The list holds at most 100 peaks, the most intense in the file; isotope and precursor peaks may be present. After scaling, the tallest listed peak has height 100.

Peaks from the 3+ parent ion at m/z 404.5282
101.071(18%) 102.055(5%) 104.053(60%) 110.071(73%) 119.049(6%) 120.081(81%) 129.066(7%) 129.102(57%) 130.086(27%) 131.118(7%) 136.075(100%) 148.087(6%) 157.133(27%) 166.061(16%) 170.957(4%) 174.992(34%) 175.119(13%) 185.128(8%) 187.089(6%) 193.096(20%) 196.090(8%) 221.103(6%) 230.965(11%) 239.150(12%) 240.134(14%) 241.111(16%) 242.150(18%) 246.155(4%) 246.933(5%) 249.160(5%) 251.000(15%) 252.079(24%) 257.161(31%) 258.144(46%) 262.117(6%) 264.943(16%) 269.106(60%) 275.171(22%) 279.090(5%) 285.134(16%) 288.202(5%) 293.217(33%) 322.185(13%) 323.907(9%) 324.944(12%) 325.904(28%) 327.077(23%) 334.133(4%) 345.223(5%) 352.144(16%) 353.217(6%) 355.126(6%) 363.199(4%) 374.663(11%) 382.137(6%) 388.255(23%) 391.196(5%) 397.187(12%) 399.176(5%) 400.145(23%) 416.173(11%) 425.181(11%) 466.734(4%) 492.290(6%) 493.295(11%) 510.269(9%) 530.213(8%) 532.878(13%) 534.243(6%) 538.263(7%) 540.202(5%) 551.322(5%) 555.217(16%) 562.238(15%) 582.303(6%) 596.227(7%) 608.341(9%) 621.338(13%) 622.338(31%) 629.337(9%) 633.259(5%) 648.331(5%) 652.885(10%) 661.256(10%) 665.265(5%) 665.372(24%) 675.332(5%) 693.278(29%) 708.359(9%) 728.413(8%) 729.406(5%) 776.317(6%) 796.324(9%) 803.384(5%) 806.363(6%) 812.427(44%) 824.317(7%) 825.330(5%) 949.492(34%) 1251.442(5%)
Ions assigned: imm Q at 101.071; imm M at 104.053; imm H at 110.071; imm F at 120.081; y1-H2O at 129.102; y1-NH3 at 130.086; imm Y at 136.075; y2-H2O at 257.161; y2-NH3 at 258.144; int(FGG) at 262.117; y2 at 275.171; b3-H2O at 382.137; y3 at 388.255; int(GGYI) at 391.196; int(HFGG) at 399.176; b3 at 400.145; int(MHF) at 416.173; int(FGGY) at 425.181; y8-NH3 2+ at 466.734; y4 at 551.322; y5 at 608.341; a6 at 633.259; y6-NH3 at 648.331; b6 at 661.256; y6 at 665.372; a7 at 796.324; y7 at 812.427; b7 at 824.317; y8 at 949.492
Peptide candidates:
#1 MMHFGGYIQK (confident, 99%)
Modifications: none; Calculated mass: 1210.5627 Da; Mass error: +0.0 ppm; Matched intensity: 47%; Protein match: Troponin T, cardiac muscle (Tnnt2, P50752); Residues: 194-203; Species: Mus musculus; Neutral mass: 1210.563 Da; Order not shown by the fragments: Q9-K10

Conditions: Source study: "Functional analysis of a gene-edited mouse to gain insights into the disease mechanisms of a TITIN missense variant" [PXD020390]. Sample: Mus musculus. Recorded for this sample: material: heart. Enzyme: trypsin. Acquisition instrument: Q Exactive.